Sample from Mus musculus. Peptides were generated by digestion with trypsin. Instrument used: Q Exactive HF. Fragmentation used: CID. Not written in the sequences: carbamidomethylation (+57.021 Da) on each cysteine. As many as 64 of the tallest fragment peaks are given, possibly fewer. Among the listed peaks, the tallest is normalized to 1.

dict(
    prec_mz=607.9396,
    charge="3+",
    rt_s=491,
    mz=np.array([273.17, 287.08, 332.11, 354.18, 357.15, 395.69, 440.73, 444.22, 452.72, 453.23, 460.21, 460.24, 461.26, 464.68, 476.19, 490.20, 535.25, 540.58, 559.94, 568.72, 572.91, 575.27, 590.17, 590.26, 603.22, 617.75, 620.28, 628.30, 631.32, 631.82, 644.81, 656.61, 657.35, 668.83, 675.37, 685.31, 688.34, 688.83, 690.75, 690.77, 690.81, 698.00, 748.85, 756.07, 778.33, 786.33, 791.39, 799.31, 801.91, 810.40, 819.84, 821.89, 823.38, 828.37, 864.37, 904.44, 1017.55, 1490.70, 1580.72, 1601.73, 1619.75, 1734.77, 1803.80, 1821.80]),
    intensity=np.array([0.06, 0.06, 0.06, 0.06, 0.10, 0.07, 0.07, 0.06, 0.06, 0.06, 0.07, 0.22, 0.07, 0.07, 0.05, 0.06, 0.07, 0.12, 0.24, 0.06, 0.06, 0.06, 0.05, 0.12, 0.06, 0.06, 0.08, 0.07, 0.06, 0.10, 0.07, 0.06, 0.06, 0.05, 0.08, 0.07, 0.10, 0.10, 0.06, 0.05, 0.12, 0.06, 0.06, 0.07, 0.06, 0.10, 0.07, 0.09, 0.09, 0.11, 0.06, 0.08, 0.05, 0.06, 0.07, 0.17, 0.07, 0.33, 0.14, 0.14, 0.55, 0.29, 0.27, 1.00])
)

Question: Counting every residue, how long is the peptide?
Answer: Its length is 16 residues.

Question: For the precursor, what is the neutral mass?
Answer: With 1.00728 as the proton mass, (m/z − 1.00728) × 3 = 1820.797 Da.

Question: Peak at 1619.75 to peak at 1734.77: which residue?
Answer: Delta = 115.02; match: aspartate (D) (residue mass 115.03).

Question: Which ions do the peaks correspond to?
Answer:
b3	332.11
y7²⁺	395.69
y8²⁺	452.72
y4	460.24
y6-H2O	657.35
y6	675.37
y12²⁺	688.34
b14-NH3²⁺	786.33
y8	904.44
y13	1490.70
y14-H2O	1601.73
y14	1619.75
y15	1734.77
precursor	1821.80

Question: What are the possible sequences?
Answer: SDEDDDKLNDSKPESK (0.99)

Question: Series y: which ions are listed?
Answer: y4, y6, y7, y8, y12, y13, y14 and y15.